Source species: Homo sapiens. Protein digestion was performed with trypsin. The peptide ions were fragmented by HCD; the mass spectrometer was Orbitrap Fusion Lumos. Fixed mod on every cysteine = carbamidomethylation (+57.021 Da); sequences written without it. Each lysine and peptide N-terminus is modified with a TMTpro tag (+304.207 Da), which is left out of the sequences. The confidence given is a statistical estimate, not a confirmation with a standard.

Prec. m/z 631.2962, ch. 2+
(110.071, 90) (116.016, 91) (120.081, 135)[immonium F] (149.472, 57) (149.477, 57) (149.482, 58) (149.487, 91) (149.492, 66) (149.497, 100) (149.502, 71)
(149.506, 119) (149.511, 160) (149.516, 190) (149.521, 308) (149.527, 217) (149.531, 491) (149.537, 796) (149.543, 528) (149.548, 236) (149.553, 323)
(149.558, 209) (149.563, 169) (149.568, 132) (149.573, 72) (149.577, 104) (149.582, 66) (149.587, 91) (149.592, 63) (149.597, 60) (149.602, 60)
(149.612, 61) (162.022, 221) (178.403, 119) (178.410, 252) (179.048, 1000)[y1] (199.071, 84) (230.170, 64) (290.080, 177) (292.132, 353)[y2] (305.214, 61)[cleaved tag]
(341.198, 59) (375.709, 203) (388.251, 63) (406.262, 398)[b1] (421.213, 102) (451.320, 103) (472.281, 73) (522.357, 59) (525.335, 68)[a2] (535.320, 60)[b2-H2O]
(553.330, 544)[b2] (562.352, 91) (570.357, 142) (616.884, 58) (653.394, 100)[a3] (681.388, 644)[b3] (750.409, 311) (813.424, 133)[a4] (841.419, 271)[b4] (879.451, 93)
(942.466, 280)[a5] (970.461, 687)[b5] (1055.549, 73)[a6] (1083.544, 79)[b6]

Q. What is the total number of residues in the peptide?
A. Number of residues: 7.

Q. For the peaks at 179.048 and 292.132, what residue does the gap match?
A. Spacing 113.084 -> leucine or isoleucine (L/I), residue mass 113.084.

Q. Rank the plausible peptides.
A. {"TFQCELC": "99%"}

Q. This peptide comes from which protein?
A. Transcriptional repressor CTCF (CTCF, P49711), residues 265 to 271.

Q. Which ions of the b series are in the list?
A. b1, b2, b3, b4, b5 and b6.

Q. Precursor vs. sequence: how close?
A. Theoretical m/z 631.2974; mass error -2.0 ppm.

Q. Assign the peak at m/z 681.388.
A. The ion observed at m/z 681.388 is b3. It represents the first 3 residues (TFQ), charge 1+.